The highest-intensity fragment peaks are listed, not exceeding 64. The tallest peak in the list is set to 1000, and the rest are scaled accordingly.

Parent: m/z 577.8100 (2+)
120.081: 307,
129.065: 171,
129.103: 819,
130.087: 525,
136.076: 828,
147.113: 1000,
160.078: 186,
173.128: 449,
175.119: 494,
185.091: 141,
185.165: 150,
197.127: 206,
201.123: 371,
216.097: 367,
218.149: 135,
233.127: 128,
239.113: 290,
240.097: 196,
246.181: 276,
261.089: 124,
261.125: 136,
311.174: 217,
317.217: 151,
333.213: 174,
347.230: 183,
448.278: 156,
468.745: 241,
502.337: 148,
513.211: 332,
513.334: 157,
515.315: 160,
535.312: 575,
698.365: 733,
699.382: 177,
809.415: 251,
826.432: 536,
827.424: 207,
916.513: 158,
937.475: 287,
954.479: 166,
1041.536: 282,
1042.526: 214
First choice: LSQQYSTTVK
Estimated confidence: 90%
Modified residues: none
Molecular formula: C50H83N13O18
Calculated mass: 1153.5979 Da
Precursor mass error: +6.5 ppm
Matched intensity: 65%
Cleavages seen: 9 of 9
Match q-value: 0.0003
Species: Rattus norvegicus
Neutral mass: 1153.605 Da
Peak assignments:
  129.103 y1-H2O
  130.087 y1-NH3
  136.076 immonium Y
  147.113 y1
  173.128 a2
  201.123 b2
  216.097 SQ internal
  246.181 y2
  311.174 b3-H2O
  347.230 y3
  448.278 y4
  468.745 y8-H2O(2+)
  535.312 y5
  698.365 y6
  809.415 y7-NH3
  826.432 y7
  937.475 y8-NH3
  954.479 y8
  1041.536 y9

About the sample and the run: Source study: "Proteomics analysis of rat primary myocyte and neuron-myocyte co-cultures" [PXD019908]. Organism(s): Rattus norvegicus. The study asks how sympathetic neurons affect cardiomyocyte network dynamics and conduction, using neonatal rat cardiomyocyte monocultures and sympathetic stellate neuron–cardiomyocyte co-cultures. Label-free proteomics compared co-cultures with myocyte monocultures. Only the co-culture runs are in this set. Experimental condition: material: neonatal cardiomyocyte and sympathetic neuron co-culture cells; treatment: co-culture with sympathetic stellate neurons. Proteins were proteolysed with trypsin. Instrument: Q Exactive.